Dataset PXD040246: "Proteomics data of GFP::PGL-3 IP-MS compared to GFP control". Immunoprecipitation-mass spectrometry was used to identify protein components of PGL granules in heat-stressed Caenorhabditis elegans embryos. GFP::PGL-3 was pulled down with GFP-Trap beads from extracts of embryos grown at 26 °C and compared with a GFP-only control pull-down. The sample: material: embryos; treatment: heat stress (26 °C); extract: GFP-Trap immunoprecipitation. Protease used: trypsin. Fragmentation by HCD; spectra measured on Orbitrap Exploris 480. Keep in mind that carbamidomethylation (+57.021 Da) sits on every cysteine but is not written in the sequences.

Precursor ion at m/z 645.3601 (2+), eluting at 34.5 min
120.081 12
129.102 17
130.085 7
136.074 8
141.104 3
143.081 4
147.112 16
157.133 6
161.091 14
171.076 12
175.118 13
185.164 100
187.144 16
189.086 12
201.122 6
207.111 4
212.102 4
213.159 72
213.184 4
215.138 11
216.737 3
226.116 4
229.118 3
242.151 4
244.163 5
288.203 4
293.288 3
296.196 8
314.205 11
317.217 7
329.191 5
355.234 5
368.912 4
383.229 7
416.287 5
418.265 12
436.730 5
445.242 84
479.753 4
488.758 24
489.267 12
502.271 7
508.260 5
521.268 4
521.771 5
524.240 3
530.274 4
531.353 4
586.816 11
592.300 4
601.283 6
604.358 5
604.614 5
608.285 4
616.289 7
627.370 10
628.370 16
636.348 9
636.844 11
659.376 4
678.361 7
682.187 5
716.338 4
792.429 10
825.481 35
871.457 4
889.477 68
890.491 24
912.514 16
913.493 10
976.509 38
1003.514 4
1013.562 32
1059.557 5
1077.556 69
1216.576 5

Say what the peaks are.
147.112	y(1) +K
317.217	y(3) +GL
418.265	y(4) +T
531.353	y(5) +I
792.429	y(7) +NM(+15.99)
889.477	y(8) +P
445.242	y(8)++
976.509	y(9) +S
488.758	y(9)++
1077.556	y(10) +T
213.159	b(2) +VL
314.205	b(3) +T
129.102	y(1)-H2O
130.085	y(1)-NH3
825.481	y(8)-CH4SO
436.730	y(8)-NH3++
912.514	y(9)-CH4SO
479.753	y(9)-H2O++
1013.562	y(10)-CH4SO
530.274	y(10)-H2O++
586.816	y(11)-H2O++
296.196	b(3)-H2O
383.229	b(4)-H2O
185.164	a(2)
636.348	precursor-H2O++
636.844	precursor-NH3++
161.091	int. TS-CO
171.076	int. TS-H2O
187.144	int. LT-CO
189.086	int. TS
212.102	int. PN
215.138	int. LT

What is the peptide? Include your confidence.
VLTSPNM(+15.99)ITGLK (confidence 0.99)

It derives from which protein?
E3 ubiquitin-protein ligase hecd-1 (hecd-1, V6CLA2), residues 279 to 290.

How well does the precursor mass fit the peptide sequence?
The expected m/z is 645.3603, making the error -0.3 ppm.

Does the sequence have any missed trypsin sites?
No missed cleavages.